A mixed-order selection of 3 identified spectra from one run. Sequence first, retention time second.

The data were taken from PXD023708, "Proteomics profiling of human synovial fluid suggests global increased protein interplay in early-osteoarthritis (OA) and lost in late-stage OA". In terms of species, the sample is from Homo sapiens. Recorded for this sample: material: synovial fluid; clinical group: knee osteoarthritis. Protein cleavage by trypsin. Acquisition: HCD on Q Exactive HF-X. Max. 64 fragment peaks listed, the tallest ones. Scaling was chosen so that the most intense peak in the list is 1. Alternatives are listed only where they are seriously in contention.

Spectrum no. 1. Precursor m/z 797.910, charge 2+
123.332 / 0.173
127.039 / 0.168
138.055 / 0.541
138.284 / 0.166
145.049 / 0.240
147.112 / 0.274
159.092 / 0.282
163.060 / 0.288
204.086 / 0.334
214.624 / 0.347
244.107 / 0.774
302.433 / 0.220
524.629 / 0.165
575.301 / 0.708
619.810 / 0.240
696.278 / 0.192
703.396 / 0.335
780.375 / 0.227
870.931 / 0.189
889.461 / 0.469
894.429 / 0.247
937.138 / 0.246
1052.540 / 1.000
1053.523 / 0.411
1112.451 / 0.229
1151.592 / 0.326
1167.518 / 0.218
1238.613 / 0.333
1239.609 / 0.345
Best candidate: WGLSVYADKPETTK
Conf.: 99%
Fragment ions: 147.112 [y1]; 575.301 [y5]; 703.396 [y6]; 889.461 [y8]; 1151.592 [y10]; 1238.613 [y11]; 619.810 [y11++]; 244.107 [b2]; 159.092 [immonium W]; 1239.609 [y11 isotope]
Elution time: 47.5 minutes

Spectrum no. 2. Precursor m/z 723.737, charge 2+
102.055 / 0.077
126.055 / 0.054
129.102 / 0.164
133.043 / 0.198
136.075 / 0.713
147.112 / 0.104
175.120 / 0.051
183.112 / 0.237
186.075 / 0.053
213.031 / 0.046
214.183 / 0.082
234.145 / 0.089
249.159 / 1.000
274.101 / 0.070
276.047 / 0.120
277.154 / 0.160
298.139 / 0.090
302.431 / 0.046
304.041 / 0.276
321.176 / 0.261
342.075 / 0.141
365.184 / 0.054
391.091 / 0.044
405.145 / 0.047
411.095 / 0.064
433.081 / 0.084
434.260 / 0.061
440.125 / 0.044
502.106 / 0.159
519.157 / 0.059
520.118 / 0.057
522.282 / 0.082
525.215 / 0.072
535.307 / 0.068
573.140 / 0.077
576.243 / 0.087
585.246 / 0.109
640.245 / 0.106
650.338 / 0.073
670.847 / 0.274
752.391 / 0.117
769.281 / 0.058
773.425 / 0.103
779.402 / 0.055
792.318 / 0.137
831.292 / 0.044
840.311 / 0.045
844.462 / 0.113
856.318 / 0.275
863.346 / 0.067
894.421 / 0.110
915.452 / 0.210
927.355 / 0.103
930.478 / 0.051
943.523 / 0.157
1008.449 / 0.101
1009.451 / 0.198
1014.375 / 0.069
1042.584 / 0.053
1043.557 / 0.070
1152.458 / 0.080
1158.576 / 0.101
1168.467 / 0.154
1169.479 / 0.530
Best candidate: C[Pyro-carbamidomethyl]C[Carbamidomethyl]ESASEDC[Carbamidomethyl]M[Oxidation]AK
Conf.: 90%
Fragment ions: 147.112 [y1]; 365.184 [y3]; 525.215 [y4]; 640.245 [y5]; 769.281 [y6]; 856.318 [y7]; 927.355 [y8]; 1014.375 [y9]; 304.041 [b2]; 433.081 [b3]; 520.118 [b4]; 129.102 [y1-H2O]; 576.243 [y5-CH4SO]; 792.318 [y7-CH4SO]; 502.106 [b4-H2O]; 573.140 [b5-H2O]; 276.047 [a2]; 102.055 [immonium E]; 133.043 [immonium C(cam)]
Elution time: 22.7 minutes

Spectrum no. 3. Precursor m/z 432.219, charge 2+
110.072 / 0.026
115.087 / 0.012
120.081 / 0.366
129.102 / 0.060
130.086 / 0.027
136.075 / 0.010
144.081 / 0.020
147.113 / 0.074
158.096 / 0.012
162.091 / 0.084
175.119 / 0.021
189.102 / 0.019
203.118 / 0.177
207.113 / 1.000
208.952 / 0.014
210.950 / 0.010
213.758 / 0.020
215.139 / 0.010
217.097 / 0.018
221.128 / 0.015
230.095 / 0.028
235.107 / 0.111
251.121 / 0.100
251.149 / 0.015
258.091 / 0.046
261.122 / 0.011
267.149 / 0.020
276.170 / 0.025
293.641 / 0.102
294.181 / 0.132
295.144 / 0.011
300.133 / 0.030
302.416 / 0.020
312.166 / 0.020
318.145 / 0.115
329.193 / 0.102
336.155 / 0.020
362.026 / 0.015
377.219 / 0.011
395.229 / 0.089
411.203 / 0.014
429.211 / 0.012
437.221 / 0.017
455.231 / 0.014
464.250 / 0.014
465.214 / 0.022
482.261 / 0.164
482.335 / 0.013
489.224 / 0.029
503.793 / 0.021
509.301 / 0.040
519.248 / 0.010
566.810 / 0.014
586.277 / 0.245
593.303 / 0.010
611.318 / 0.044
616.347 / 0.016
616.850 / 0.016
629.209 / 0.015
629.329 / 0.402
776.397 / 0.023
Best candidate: SFFSTFK
Conf.: 99%
Fragment ions: 147.113 [y1]; 294.181 [y2]; 395.229 [y3]; 482.261 [y4]; 629.329 [y5]; 776.397 [y6]; 235.107 [b2]; 129.102 [y1-H2O]; 130.086 [y1-NH3]; 276.170 [y2-H2O]; 377.219 [y3-H2O]; 464.250 [y4-H2O]; 611.318 [y5-H2O]; 217.097 [b2-H2O]; 207.113 [a2]; 267.149 [int(FF-CO)]; 295.144 [int(FF)]; 318.145 [int(FST-H2O)]; 336.155 [int(FST)]; 120.081 [immonium F]
Elution time: 56.3 minutes